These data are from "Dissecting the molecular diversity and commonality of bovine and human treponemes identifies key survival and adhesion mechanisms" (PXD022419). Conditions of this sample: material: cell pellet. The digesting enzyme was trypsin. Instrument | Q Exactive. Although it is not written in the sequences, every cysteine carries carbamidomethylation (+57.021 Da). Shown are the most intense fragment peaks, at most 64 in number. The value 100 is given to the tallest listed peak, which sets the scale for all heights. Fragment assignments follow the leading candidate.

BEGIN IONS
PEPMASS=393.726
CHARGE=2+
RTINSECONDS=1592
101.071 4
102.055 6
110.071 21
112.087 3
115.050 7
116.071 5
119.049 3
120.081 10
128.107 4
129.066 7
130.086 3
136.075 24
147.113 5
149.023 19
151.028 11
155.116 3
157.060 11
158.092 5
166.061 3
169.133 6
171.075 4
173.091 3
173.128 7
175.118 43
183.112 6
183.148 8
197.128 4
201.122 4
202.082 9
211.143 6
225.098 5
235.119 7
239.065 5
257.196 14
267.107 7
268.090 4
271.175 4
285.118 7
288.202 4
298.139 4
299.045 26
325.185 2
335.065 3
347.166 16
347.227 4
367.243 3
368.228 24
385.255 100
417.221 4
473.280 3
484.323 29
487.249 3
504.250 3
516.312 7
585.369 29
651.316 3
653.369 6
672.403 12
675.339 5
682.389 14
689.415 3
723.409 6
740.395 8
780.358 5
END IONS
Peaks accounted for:
175.118	y(1) +R
288.202	y(2) +L
385.255	y(3) +P
484.323	y(4) +V
585.369	y(5) +T
672.403	y(6) +S
202.082	b(2) +NS
158.092	y(1)-17
271.175	y(2)-17
367.243	y(3)-18
368.228	y(3)-17
285.118	b(3)-18
169.133	VP-28 internal
173.128	TV-28 internal
183.112	TV-18 internal
183.148	PL-28 internal
197.128	VP internal
201.122	TV internal
211.143	PL internal
112.087	R-17 immonium
Match: NSTVPLR
Confidence in the match: firm
Modifications: none; Explained intensity: 50%; Bonds covered: 6 of 6; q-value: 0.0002